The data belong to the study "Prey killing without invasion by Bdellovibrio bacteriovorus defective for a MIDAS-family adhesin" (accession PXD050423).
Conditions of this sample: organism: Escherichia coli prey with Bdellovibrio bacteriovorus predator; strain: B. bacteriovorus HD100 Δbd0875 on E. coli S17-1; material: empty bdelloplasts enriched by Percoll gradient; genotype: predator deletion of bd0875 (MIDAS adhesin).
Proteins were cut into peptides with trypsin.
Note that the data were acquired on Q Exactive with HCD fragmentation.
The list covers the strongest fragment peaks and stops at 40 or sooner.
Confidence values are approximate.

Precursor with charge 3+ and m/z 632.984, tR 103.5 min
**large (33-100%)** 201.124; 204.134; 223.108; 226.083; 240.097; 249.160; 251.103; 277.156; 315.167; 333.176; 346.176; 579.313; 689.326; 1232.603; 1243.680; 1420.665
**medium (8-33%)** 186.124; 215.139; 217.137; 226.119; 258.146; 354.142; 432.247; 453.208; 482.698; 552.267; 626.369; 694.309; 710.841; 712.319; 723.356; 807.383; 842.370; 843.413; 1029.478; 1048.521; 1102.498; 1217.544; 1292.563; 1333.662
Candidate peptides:
* ISYISTGGGAFLEFVEGK, carrying a sodium ion in place of a proton (+21.982 Da) at an undetermined site, 90%
Marked peaks:
186.124,y2-H2O
201.124,b2
204.134,y2
223.108,int(SY-CO)
249.160,int(YI-CO)
251.103,int(SY)
277.156,int(YI)
315.167,y3-H2O
333.176,y3
346.176,b3-H2O
432.247,y4
579.313,y5
710.841,y14++
712.319,y6-H2O
843.413,y7
1232.603,y12
1333.662,y13
1420.665,y14